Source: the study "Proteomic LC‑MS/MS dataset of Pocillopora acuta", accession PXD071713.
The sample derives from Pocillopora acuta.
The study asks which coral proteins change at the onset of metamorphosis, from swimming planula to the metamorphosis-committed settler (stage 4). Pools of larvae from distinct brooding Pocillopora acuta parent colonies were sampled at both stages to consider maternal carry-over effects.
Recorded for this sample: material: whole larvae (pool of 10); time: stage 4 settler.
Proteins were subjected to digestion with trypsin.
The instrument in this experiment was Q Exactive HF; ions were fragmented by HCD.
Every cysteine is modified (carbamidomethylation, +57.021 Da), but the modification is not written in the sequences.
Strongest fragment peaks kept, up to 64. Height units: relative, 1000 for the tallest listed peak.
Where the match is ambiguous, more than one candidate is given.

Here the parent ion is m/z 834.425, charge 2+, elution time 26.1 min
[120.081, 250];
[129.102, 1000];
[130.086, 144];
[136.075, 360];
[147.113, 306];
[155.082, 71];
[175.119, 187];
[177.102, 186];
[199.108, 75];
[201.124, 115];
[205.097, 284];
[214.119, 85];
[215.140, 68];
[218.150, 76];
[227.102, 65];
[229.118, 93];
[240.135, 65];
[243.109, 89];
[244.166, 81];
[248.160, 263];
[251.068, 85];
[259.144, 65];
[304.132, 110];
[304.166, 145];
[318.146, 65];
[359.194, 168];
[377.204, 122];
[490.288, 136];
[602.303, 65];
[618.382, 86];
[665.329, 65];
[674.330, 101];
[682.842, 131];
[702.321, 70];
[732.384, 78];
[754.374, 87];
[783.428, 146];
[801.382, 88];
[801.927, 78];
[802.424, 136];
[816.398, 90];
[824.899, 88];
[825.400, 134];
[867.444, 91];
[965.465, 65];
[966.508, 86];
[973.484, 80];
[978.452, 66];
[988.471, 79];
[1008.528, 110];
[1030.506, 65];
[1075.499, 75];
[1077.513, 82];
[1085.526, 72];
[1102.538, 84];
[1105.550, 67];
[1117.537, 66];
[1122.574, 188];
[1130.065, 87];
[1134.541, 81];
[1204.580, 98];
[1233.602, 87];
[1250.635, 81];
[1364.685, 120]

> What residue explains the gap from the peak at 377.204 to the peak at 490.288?
Difference 113.084, in line with leucine or isoleucine (L/I) (residue mass 113.084).

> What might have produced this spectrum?
- GFVNQNNEFKIETK 99%

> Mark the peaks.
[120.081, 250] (imm(F));
[129.102, 1000] (y1-H2O);
[130.086, 144] (y1-NH3);
[136.075, 360] (unknown);
[147.113, 306] (y1);
[155.082, 71] (unknown);
[175.119, 187] (unknown);
[177.102, 186] (a2);
[199.108, 75] (unknown);
[201.124, 115] (unknown);
[205.097, 284] (b2);
[214.119, 85] (unknown);
[215.140, 68] (unknown);
[218.150, 76] (unknown);
[227.102, 65] (unknown);
[229.118, 93] (unknown);
[240.135, 65] (unknown);
[243.109, 89] (unknown);
[244.166, 81] (unknown);
[248.160, 263] (y2);
[251.068, 85] (unknown);
[259.144, 65] (unknown);
[304.132, 110] (unknown);
[304.166, 145] (b3);
[318.146, 65] (unknown);
[359.194, 168] (y3-H2O);
[377.204, 122] (y3);
[490.288, 136] (y4);
[602.303, 65] (unknown);
[618.382, 86] (y5);
[665.329, 65] (unknown);
[674.330, 101] (y11-NH3++);
[682.842, 131] (y11++);
[702.321, 70] (unknown);
[732.384, 78] (y12++);
[754.374, 87] (unknown);
[783.428, 146] (unknown);
[801.382, 88] (unknown);
[801.927, 78] (unknown);
[802.424, 136] (unknown);
[816.398, 90] (unknown);
[824.899, 88] (unknown);
[825.400, 134] (unknown);
[867.444, 91] (unknown);
[965.465, 65] (unknown);
[966.508, 86] (unknown);
[973.484, 80] (unknown);
[978.452, 66] (unknown);
[988.471, 79] (unknown);
[1008.528, 110] (y8);
[1030.506, 65] (unknown);
[1075.499, 75] (unknown);
[1077.513, 82] (unknown);
[1085.526, 72] (unknown);
[1102.538, 84] (unknown);
[1105.550, 67] (y9-NH3);
[1117.537, 66] (unknown);
[1122.574, 188] (y9);
[1130.065, 87] (unknown);
[1134.541, 81] (unknown);
[1204.580, 98] (unknown);
[1233.602, 87] (y10-NH3);
[1250.635, 81] (y10);
[1364.685, 120] (y11)